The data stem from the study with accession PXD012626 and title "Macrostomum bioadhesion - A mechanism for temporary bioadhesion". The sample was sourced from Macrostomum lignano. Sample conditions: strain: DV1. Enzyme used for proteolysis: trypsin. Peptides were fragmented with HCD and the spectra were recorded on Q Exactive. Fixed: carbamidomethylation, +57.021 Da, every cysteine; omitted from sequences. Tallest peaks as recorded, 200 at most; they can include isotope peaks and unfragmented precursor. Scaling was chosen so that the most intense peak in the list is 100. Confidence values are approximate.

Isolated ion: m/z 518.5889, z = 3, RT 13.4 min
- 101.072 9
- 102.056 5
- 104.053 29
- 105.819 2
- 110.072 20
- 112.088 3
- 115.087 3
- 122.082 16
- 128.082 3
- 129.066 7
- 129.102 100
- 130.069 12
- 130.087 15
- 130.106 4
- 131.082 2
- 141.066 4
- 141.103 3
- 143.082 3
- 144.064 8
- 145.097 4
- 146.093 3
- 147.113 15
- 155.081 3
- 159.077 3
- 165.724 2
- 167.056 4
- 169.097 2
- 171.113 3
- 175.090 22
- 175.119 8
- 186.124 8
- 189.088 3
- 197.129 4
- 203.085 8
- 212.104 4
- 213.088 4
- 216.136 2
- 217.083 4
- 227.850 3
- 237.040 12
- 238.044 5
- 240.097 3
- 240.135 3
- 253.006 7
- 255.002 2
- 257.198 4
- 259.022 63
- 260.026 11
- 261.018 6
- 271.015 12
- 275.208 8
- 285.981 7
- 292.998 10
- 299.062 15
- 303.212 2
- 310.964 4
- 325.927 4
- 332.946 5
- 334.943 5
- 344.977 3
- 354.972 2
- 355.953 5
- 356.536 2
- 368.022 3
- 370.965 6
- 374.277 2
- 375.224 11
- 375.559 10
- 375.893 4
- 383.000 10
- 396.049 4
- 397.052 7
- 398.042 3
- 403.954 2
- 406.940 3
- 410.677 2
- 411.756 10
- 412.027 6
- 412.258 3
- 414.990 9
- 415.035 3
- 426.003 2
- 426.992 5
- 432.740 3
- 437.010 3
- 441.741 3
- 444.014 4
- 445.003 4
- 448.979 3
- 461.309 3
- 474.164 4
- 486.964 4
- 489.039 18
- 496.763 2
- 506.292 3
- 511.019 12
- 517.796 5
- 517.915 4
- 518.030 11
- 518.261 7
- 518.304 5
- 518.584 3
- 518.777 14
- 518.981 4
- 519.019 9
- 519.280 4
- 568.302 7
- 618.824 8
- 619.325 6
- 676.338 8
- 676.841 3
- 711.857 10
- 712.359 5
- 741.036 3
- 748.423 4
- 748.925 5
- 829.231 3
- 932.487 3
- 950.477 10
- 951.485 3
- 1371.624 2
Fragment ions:
y1 147.113
y2 275.208
y3 374.277
y4 461.309
y7 748.423
y9 950.477
y11++ 568.302
y12++ 618.824
y13++ 676.338
y14++ 711.857
b2 203.085
y1-H2O 129.102
y1-NH3 130.087
y2-H2O 257.198
a2 175.090
parent+++ 518.584
imm(E) 102.056
imm(M) 104.053
y1-H2O isotope 130.106
y12++ isotope 619.325
y13++ isotope 676.841
y14++ isotope 712.359
y9 isotope 951.485
Sequence: MADTGKSDGTESVKK
Estimated confidence: confident, 99%
Alternative assignments: n/a
Mods: none | Intensity explained: 32% | Bonds covered: 10 of 14